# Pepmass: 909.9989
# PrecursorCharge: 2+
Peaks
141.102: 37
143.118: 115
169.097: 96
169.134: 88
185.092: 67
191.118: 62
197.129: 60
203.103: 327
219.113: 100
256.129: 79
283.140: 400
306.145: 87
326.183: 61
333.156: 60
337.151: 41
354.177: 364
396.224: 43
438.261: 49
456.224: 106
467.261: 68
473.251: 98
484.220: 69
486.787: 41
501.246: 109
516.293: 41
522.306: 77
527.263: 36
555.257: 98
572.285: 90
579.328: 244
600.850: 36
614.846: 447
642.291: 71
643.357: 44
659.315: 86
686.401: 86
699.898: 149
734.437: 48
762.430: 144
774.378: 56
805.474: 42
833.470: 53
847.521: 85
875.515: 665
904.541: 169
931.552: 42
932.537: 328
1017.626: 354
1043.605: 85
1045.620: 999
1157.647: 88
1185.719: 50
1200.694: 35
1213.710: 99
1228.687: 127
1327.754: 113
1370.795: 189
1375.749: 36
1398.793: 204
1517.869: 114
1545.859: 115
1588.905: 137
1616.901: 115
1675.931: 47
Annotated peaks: 143.118 -> a2; 185.092 -> y2-H2O; 203.103 -> y2; 256.129 -> y3-H2O; 283.140 -> internal PAN; 306.145 -> internal FAS; 333.156 -> internal NAF; 354.177 -> internal PANA; 396.224 -> internal LPAN; 501.246 -> internal PANAF; 516.293 -> internal PVYR; 572.285 -> internal PANAFA; 659.315 -> y7-H2O; 686.401 -> b6; 699.898 -> b13²⁺; 762.430 -> internal PVYRFV; 774.378 -> y8; 805.474 -> a7; 833.470 -> b7; 904.541 -> a8; 932.537 -> b8; 1017.626 -> a9; 1045.620 -> b9; 1185.719 -> a11; 1213.710 -> b11; 1327.754 -> b12; 1370.795 -> a13; 1398.793 -> b13; 1517.869 -> a14; 1545.859 -> b14; 1588.905 -> a15; 1616.901 -> b15
Interpretation: GIPVYRFVLPANAFASP
Confidence: 99%
Modified residues: none | Formula: C88H131N21O21 | Calculated mass: 1817.9828 Da | Error: +0.2 ppm | Share of listed intensity explained: 62% | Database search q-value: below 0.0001 | Measured neutral mass: 1817.983 Da

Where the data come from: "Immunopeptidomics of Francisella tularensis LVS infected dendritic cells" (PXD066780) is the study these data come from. No protease was used to prepare these peptides. The experiment used Q Exactive as its mass spectrometer.